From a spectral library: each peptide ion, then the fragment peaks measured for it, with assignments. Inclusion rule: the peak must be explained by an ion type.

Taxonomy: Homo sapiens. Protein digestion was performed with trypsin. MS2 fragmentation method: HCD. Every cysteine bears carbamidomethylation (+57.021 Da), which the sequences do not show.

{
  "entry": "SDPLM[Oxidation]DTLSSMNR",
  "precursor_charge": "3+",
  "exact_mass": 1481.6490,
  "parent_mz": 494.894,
  "mz_array": [175.072, 175.120, 203.068, 263.071, 289.163, 358.182, 420.205, 473.211, 507.237, 574.258, 594.271, 707.355, 758.308, 776.319, 791.377],
  "intensity_array": [17, 7, 20, 9, 8, 11, 17, 18, 30, 10, 100, 17, 10, 17, 26],
  "assignment": ["a2", "y1", "b2", "int(M[Oxidation]D)", "y2", "int(PLM[Oxidation])", "y3", "int(DPLM[Oxidation])", "y4", "int(PLM[Oxidation]DT)", "y5", "y6", "b7-H2O", "b7", "y7-NH3"]
}
Probability correct: 0.99

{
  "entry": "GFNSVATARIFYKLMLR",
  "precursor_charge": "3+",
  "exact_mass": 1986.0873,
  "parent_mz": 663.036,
  "mz_array": [120.081, 174.086, 175.119, 177.102, 202.083, 205.097, 288.202, 319.138, 388.162, 419.244, 532.329, 655.890, 660.422, 706.413, 706.914, 733.421, 733.922, 741.935, 742.436, 791.469, 823.476, 826.475, 834.986, 835.486, 883.498, 892.007, 970.546, 1083.652],
  "intensity_array": [54, 3, 18, 67, 6, 16, 3, 3, 6, 4, 12, 6, 4, 18, 18, 11, 12, 94, 100, 42, 14, 4, 39, 46, 23, 54, 10, 6],
  "assignment": ["F immonium", "int(NS-CO)", "y1", "a2", "int(NS)", "b2", "y2", "b3", "b4-H2O", "y3", "y4", "y10 2+", "y5", "y11 2+", "y11 2+ isotope", "y12-NH3 2+", "y12-NH3 2+ isotope", "y12 2+", "y12 2+ isotope", "y13 2+", "y6", "y14-NH3 2+", "y14 2+", "y14 2+ isotope", "y15-NH3 2+", "y15 2+", "y7", "y8"]
}
Probability correct: 0.99

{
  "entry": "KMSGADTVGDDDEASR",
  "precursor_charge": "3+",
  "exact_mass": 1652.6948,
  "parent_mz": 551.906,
  "mz_array": [173.056, 175.120, 245.078, 262.150, 331.126, 333.190, 444.220, 462.233, 577.258, 590.263, 673.298, 691.313, 692.295, 807.313, 846.334, 864.336],
  "intensity_array": [4, 4, 5, 6, 5, 23, 7, 25, 32, 20, 29, 52, 43, 23, 7, 100],
  "assignment": ["int(GD)", "y1", "int(DE)", "y2", "int(SGAD)", "y3", "y4-H2O", "y4", "y5", "b6", "b7-H2O", "b7", "y6", "y7", "y8-H2O", "y8"]
}
Probability correct: 0.99